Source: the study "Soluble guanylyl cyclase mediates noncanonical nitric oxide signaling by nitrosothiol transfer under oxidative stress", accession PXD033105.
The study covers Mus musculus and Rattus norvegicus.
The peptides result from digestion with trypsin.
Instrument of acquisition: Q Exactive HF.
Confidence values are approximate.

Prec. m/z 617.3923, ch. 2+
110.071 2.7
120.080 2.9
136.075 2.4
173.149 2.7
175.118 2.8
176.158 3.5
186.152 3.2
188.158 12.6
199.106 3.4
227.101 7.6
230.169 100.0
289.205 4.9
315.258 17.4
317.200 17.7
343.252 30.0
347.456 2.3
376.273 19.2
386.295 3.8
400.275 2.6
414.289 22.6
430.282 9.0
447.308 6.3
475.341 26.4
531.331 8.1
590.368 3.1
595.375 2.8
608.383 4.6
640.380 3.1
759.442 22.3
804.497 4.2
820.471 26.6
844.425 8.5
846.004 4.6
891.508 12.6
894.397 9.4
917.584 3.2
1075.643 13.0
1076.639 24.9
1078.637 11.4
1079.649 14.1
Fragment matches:
376.273 → y1 +K[+229.1629]
475.341 → y2 +V
590.368 → y3 +D
804.497 → y5 +TL
917.584 → y6 +L
317.200 → b1 +[+229.1629]-S
430.282 → b2 +L
531.331 → b3 +T
759.442 → b5 +LD
289.205 → a1
608.383 → precursor-18(2+)
230.169 → cleaved tag
Match: [+229.1629]-SLTLDVK[+229.1629]
Match probability: 0.99
Modified residues: a TMT 6/10/11-plex tag on the N-terminus and a TMT 6/10/11-plex tag on K7; Elemental formula: C50[13C]8H102N10[15N]2O16; Theoretical neutral mass: 1232.7746 Da; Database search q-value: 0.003; Neutral mass: 1232.770 Da; Order not shown by the fragments: none